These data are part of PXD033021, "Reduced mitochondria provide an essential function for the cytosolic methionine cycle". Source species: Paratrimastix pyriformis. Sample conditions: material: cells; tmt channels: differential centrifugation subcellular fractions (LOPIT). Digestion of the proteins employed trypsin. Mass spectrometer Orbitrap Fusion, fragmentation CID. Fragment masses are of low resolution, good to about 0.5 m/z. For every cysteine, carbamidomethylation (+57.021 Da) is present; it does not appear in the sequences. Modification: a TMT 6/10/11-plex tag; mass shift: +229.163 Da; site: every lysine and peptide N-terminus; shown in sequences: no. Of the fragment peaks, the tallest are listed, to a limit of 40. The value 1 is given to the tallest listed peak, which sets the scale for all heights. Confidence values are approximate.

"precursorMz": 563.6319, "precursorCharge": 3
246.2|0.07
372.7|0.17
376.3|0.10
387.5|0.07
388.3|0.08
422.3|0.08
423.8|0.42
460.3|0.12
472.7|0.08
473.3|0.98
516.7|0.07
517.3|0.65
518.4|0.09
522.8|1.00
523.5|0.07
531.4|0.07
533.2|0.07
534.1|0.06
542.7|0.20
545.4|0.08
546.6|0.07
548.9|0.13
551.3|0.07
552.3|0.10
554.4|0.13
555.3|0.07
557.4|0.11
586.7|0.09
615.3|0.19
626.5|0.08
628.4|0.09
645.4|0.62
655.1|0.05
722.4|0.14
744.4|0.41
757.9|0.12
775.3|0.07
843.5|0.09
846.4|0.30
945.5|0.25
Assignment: DAPDFAVVQGDVAR
Conf.: 99%
Chemical formula: C71[13C]4H118N19[15N]O24; Monoisotopic mass: 1687.8732 Da; Error: +0.4 ppm; Cleavages seen: 9 of 13; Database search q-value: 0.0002; Measured neutral mass: 1687.874 Da; Order not shown by the fragments: D1-D4, D11-V12
Fragment ions: [(246.2, "y2"), (460.3, "y4"), (517.3, "y5"), (645.4, "y6"), (744.4, "y7"), (372.7, "y7^2+"), (843.5, "y8"), (422.3, "y8^2+"), (531.4, "y10^2+"), (775.3, "b5"), (846.4, "b6"), (423.8, "b6^2+"), (945.5, "b7"), (473.3, "b7^2+"), (522.8, "b8^2+"), (586.7, "b9^2+"), (615.3, "b10^2+"), (722.4, "b12^2+"), (757.9, "b13^2+"), (388.3, "a2"), (628.4, "b4 or y12-H2O^2+"), (518.4, "y5 13C")]